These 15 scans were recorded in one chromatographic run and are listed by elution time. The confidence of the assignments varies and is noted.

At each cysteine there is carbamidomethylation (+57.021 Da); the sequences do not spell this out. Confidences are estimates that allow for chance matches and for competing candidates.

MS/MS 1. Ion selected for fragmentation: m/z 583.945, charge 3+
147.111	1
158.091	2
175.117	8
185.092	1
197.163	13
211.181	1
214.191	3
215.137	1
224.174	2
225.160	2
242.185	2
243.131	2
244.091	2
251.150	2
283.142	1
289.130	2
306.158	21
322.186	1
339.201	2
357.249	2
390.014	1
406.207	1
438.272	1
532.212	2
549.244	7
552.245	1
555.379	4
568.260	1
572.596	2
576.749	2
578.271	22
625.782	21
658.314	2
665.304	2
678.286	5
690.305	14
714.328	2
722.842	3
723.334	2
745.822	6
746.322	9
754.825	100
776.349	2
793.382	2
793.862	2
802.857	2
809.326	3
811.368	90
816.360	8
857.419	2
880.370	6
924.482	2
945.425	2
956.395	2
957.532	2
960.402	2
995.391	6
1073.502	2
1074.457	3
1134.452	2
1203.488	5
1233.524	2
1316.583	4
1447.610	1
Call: KIEEVRDAMENEMR
Match probability: 99%
Mods: none | Intensity explained: 80% | Neutral mass: 1748.813 Da
Identified fragments:
- y1-NH3+, 158.091
- y1+, 175.117
- a2+, 214.191
- internal IE-CO, 215.137
- b2-H2O+, 224.174
- b2-NH3+, 225.160
- b2+, 242.185
- internal IE, 243.131
- internal EN, 244.091
- y2-NH3+, 289.130
- y2+, 306.158
- y4-NH3+, 532.212
- y4+, 549.244
- precursor-NH3+++, 578.271
- y10++, 625.782
- b11++, 658.314
- y5+, 678.286
- y11++, 690.305
- b12-NH3++, 714.328
- b12++, 722.842
- y12-H2O++, 745.822
- y12-H2O++ 13C, 746.322
- y12++, 754.825
- y13-NH3++, 802.857
- y6+, 809.326
- y13++, 811.368
- y7+, 880.370
- b8-NH3+, 924.482
- y8+, 995.391
- y10-NH3+, 1233.524

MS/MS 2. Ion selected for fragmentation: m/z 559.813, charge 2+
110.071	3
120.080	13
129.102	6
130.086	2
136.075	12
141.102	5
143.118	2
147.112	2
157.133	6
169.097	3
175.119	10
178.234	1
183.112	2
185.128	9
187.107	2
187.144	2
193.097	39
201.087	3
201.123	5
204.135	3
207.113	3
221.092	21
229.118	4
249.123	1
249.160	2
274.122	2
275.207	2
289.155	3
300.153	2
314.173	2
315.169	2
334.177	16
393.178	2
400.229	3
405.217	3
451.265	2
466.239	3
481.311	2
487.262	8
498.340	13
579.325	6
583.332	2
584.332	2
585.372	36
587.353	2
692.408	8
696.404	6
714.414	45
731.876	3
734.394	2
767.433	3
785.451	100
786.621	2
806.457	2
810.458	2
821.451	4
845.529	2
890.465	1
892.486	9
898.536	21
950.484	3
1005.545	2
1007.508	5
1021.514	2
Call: GYIAESPILR
Match probability: 99%
Mods: none | Intensity explained: 70% | Neutral mass: 1117.611 Da
Identified fragments:
- immonium Y, 136.075
- internal IA-CO, 157.133
- y1+, 175.119
- internal IA, 185.128
- a2+, 193.097
- internal AE, 201.087
- b2+, 221.092
- internal IAE, 314.173
- b3+, 334.177
- b4+, 405.217
- y4-NH3+, 481.311
- y4+, 498.340
- y5+, 585.372
- y6-H2O+, 696.404
- y6+, 714.414
- y7+, 785.451
- y8+, 898.536

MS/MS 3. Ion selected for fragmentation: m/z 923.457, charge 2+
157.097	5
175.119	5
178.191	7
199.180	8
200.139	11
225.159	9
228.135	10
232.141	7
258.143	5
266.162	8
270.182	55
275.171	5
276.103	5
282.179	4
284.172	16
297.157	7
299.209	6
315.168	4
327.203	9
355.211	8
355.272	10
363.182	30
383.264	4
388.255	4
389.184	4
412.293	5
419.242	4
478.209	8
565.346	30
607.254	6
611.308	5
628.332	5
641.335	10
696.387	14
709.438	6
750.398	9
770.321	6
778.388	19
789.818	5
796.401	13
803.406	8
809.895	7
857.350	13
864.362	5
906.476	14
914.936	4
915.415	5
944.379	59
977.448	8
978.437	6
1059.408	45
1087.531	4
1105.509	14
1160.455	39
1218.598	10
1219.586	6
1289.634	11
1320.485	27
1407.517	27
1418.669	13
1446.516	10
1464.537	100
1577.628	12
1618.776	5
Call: NLSLEAIQLCDRDGNK
Match probability: 90%
Mods: only the fixed ones | Intensity explained: 14% | Neutral mass: 1844.899 Da
Identified fragments:
- a2+, 200.139
- b2+, 228.135
- b3-H2O+, 297.157
- b3+, 315.168
- b6-NH3+, 611.308
- b6+, 628.332
- y14++, 809.895
- y7+, 864.362
- precursor-NH3++, 914.936
- y8+, 977.448
- y9+, 1105.509
- y10+, 1218.598
- y11+, 1289.634
- y12+, 1418.669
- y14+, 1618.776

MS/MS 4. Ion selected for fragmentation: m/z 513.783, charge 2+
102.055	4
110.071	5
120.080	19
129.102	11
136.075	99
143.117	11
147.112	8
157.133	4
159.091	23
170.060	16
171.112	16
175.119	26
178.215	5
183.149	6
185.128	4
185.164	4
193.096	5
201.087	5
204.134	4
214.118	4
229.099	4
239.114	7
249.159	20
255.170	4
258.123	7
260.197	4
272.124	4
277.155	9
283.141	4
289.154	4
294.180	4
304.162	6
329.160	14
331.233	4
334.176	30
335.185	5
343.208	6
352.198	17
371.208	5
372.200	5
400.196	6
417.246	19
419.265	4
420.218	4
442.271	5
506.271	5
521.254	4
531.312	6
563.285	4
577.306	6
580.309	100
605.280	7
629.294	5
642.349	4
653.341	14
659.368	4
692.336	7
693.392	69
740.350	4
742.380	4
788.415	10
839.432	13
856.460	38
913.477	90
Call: LGYLYLER
Match probability: 99%
Mods: none | Intensity explained: 64% | Neutral mass: 1025.551 Da
Identified fragments:
- immonium E, 102.055
- immonium Y, 136.075
- a2+, 143.117
- b2+, 171.112
- y1+, 175.119
- internal YL-CO, 249.159
- internal YL, 277.155
- y2+, 304.162
- b3+, 334.176
- y3+, 417.246
- y6-NH3++, 420.218
- y4-NH3+, 563.285
- y4+, 580.309
- y5+, 693.392
- y6-NH3+, 839.432
- y6+, 856.460
- y7+, 913.477
Apparently also in the isolation window: THLPGFVEQAEALK/3 at m/z 513.94, with y1+ 147.112, b2+ 239.114, y2+ 260.197, y3+ 331.233, b3+ 352.198, b5+ 506.271, y5+ 531.312, b6+ 653.341, y6+ 659.368, y7+ 788.415

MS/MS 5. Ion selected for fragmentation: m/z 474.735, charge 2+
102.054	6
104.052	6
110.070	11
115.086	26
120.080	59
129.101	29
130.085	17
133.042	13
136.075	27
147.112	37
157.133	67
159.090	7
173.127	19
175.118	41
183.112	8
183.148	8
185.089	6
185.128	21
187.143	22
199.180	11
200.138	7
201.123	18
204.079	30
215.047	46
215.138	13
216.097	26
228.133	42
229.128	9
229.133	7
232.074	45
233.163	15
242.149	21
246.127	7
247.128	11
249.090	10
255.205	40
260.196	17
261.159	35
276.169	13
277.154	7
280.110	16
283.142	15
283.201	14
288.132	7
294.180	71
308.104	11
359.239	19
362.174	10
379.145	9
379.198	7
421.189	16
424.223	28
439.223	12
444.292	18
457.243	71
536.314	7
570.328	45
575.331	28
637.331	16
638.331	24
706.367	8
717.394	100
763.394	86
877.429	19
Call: ACFLYFK
Match probability: 99%
Mods: only the fixed ones | Intensity explained: 42% | Neutral mass: 947.455 Da
Identified fragments:
- immonium F, 120.080
- y1-H2O+, 129.101
- y1-NH3+, 130.085
- immonium C(cam), 133.042
- immonium Y, 136.075
- y1+, 147.112
- a2+, 204.079
- b2+, 232.074
- y2-H2O+, 276.169
- y2-NH3+, 277.154
- y2+, 294.180
- b3+, 379.145
- internal CFL, 421.189
- internal FLY, 424.223
- y3+, 457.243
- y4+, 570.328
- y5+, 717.394
- y6+, 877.429
Apparently also in the isolation window: ALGMMGLVR/2 at m/z 474.26, with y1+ 175.118, b2+ 185.128, b3+ 242.149, y4+ 444.292, y5+ 575.331, y6+ 706.367, y7+ 763.394

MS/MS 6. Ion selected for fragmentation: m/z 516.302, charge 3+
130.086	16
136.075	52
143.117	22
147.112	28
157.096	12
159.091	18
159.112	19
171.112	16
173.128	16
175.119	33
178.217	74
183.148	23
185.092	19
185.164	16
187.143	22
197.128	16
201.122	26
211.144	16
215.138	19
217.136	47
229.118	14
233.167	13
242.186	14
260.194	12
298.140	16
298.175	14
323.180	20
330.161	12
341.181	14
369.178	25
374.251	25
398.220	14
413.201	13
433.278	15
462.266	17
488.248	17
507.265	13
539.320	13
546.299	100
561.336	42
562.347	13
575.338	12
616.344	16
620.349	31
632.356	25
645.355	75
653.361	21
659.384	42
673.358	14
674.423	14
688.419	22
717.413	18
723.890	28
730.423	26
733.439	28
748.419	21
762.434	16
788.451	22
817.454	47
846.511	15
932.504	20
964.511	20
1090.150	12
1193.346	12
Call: IKLDLFSALGDAKR
Match probability: 99%
Mods: none | Intensity explained: 22% | Neutral mass: 1545.884 Da
Identified fragments:
- y1+, 175.119
- b2+, 242.186
- y3+, 374.251
- y5+, 546.299
- y12++, 653.361
- y6+, 659.384
- y13++, 717.413
- y7+, 730.423
- y8+, 817.454

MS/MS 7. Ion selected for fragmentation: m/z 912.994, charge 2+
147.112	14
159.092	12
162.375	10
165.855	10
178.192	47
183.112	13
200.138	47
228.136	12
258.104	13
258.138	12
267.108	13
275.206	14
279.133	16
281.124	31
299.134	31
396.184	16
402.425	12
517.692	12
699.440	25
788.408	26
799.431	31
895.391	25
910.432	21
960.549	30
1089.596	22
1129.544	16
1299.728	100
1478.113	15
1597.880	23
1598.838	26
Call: NLPSNPLEFNPDVLKK
Match probability: 90%
Mods: none | Intensity explained: 57% | Neutral mass: 1823.973 Da
Identified fragments:
- y1+, 147.112
- a2+, 200.138
- b2+, 228.136
- y2+, 275.206
- internal PSN-H2O, 281.124
- internal PSN, 299.134
- internal PSNP, 396.184
- y6+, 699.440
- y14++, 799.431
- y8+, 960.549
- y9+, 1089.596
- y11+, 1299.728
- y14+, 1597.880

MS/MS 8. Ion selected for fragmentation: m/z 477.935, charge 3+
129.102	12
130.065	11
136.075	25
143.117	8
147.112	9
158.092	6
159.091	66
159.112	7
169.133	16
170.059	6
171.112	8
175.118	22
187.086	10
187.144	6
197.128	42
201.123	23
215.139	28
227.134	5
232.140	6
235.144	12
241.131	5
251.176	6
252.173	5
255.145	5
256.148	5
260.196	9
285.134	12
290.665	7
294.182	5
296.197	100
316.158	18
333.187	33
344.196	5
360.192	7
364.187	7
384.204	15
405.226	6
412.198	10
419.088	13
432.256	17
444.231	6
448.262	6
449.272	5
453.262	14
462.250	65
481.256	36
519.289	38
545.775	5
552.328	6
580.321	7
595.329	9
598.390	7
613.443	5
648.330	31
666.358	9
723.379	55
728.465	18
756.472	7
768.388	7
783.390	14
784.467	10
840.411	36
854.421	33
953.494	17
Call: KLLVSGWWGMVR
Match probability: 90%
Mods: none | Intensity explained: 24% | Neutral mass: 1430.783 Da
Identified fragments:
- y1-NH3+, 158.092
- immonium W, 159.091
- b3-H2O++, 169.133
- y1+, 175.118
- y5-NH3++, 316.158
- y3+, 405.226
- y4+, 462.250
- b6+, 598.390
- y5+, 648.330
- a7+, 756.472
- b7+, 784.467

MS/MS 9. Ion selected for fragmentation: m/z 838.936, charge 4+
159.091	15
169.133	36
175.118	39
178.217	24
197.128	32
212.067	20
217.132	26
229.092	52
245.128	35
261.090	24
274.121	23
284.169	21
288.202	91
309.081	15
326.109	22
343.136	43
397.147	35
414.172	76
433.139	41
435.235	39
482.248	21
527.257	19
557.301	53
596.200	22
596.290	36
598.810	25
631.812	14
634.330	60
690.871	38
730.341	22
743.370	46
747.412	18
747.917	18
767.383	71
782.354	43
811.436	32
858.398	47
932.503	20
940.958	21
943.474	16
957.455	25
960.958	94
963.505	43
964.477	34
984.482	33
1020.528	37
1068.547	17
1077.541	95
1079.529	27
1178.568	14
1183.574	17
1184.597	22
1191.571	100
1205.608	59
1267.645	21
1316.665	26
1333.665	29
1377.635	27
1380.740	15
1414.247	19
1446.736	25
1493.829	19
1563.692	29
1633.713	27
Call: NNNAIPVVGEGLHAAHQAILQQGGPVGFQPYR
Match probability: 90%
Mods: none | Intensity explained: 33% | Neutral mass: 3351.715 Da
Identified fragments:
- y1+, 175.118
- b2-NH3+, 212.067
- b2+, 229.092
- b3-NH3+, 326.109
- b3+, 343.136
- b4-NH3+, 397.147
- b4+, 414.172
- y3+, 435.235
- y8++, 482.248
- b5+, 527.257
- y6+, 767.383
- y8+, 963.505
- y9+, 1020.528
- y10+, 1077.541
- y11+, 1205.608
- y12+, 1333.665
- y13+, 1446.736

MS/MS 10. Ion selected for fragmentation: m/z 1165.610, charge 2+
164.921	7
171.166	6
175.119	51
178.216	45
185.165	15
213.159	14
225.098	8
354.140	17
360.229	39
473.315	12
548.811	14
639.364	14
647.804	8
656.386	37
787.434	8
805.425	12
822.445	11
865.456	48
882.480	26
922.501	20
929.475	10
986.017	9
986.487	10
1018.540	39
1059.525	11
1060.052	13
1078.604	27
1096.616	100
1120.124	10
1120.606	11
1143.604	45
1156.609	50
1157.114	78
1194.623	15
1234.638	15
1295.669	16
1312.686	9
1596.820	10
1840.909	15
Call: VLFICTANVTDTIPEPLRDR
Match probability: 99%
Mods: only the fixed ones | Intensity explained: 74% | Neutral mass: 2329.205 Da
Identified fragments:
- y1+, 175.119
- a2+, 185.165
- b2+, 213.159
- b3+, 360.229
- b4+, 473.315
- y5-NH3+, 639.364
- y5+, 656.386
- b7+, 805.425
- y7-NH3+, 865.456
- y7+, 882.480
- y16++, 929.475
- y17++, 986.017
- b9+, 1018.540
- y18++, 1059.525
- y9-H2O+, 1078.604
- y9+, 1096.616
- precursor-H2O++, 1156.609
- precursor-NH3++, 1157.114
- y10-NH3+, 1194.623
- b11+, 1234.638
- y11-NH3+, 1295.669
- y11+, 1312.686
- y14+, 1596.820
- y16-NH3+, 1840.909

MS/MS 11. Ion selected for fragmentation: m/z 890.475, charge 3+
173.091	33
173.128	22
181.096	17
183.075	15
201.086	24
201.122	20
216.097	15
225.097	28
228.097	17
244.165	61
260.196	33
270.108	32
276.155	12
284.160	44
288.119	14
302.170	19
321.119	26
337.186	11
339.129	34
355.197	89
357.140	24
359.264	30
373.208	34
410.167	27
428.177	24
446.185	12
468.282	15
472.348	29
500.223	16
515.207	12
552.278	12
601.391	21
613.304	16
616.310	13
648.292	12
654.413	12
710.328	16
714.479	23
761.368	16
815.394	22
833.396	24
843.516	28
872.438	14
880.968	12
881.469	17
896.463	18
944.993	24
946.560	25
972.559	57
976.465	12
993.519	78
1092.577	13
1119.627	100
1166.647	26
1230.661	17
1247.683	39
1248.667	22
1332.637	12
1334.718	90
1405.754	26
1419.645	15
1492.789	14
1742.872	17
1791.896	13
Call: SLTALPTPPPPVHLDYNSDSPLLPK
Match probability: 90%
Mods: none | Intensity explained: 28% | Neutral mass: 2668.403 Da
Identified fragments:
- a2+, 173.128
- b2+, 201.122
- y2+, 244.165
- b3-H2O+, 284.160
- b3+, 302.170
- b4-H2O+, 355.197
- b4+, 373.208
- b5-H2O+, 468.282
- y6+, 654.413
- y16++, 896.463
- y17++, 944.993
- y18++, 993.519
- y20++, 1092.577
- y16+, 1791.896

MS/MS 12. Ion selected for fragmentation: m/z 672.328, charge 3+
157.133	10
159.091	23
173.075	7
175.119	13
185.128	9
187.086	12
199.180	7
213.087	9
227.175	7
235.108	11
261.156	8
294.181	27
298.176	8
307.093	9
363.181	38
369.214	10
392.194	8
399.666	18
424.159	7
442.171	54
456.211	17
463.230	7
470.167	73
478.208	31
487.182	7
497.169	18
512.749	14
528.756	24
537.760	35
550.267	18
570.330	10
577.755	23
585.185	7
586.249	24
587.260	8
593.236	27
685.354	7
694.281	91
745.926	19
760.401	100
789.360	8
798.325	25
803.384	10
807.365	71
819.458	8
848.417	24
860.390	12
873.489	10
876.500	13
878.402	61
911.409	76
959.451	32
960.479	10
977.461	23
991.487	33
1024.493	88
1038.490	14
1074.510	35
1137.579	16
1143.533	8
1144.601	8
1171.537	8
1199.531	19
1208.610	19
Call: VAHM(+15.99)MPDILLALTDDMGR
Match probability: 55%
Could also be: VAHMM(+15.99)PDILLALTDDMGR [45%]
Too few site-determining ions to place the modification firmly.
Neutral mass: 2013.962 Da
Identified fragments for the first candidate:
- internal LA-CO, 157.133
- y1+, 175.119
- internal LA, 185.128
- internal IL-CO, 199.180
- internal PD, 213.087
- internal IL, 227.175
- y3+, 363.181
- b7++, 399.666
- b8++, 456.211
- y4+, 478.208
- internal AHM(+15.99)M, 487.182
- b9++, 512.749
- b5+, 586.249
- y5+, 593.236
- y6+, 694.281
- y7-H2O+, 789.360
- b7+, 798.325
- y7+, 807.365
- y8-H2O+, 860.390
- y8+, 878.402
- b8+, 911.409
- y9+, 991.487
- b9+, 1024.493
- b10+, 1137.579
- b11+, 1208.610

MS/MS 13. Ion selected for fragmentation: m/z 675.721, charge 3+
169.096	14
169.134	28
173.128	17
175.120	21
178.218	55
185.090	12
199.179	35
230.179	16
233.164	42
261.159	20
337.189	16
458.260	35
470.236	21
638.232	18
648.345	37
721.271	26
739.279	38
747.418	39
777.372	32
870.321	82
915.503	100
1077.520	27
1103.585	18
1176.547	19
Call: LIIGQNGILSTPAVSCIIR
Match probability: 90%
Mods: only the fixed ones | Intensity explained: 37% | Neutral mass: 2024.141 Da
Identified fragments:
- y1+, 175.120
- a2+, 199.179
- y8++, 458.260
- y5+, 648.345
- y6+, 747.418
- y8+, 915.503
- y10+, 1103.585

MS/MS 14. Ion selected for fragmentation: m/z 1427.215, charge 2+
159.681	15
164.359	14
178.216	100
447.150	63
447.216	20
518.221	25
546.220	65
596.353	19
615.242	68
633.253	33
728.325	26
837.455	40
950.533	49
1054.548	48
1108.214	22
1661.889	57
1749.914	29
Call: (-17.03)-QGYDVSIPVYSPLSAEVDLPEKGPGPR
Match probability: 90%
Mods: cyclisation to pyroglutamate on the N-terminus | Intensity explained: 69% | Neutral mass: 2852.415 Da
Identified fragments:
- b4+, 447.150
- a5+, 518.221
- b5+, 546.220
- b6-H2O+, 615.242
- b6+, 633.253
- b7-H2O+, 728.325
- y8+, 837.455
- y9+, 950.533
- y20++, 1054.548
- y16+, 1661.889

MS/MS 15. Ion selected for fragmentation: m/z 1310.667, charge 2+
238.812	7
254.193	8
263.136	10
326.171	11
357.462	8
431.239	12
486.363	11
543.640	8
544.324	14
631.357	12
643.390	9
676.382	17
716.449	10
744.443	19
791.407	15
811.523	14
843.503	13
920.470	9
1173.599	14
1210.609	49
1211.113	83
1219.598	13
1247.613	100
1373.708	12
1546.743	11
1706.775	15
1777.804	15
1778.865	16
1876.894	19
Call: SLPPVHIVACALDPMLDDSVMLAR
Match probability: 90%
Mods: only the fixed ones | Intensity explained: 79% | Neutral mass: 2619.319 Da
Identified fragments:
- internal LDP, 326.171
- internal PPVH, 431.239
- internal PPVHI, 544.324
- b6+, 631.357
- internal PPVHIV, 643.390
- y6+, 676.382
- a7+, 716.449
- b7+, 744.443
- y7+, 791.407
- b8+, 843.503
- y22++, 1210.609
- y22++ 13C, 1211.113
- y11+, 1247.613
- b13+, 1373.708
- y14+, 1546.743
- y15+, 1706.775
- y16+, 1777.804
- y17+, 1876.894

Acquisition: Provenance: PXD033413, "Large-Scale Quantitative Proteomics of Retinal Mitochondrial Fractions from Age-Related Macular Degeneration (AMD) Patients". The sample derives from Homo sapiens. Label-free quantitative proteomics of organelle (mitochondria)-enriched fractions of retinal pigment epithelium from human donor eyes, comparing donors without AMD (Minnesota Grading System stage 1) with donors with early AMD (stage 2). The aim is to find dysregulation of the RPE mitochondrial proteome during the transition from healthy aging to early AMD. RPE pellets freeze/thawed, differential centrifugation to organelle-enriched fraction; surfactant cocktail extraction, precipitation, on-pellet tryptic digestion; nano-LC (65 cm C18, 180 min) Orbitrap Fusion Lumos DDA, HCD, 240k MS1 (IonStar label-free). Digestion protease: trypsin. The instrument used was Orbitrap Fusion Lumos.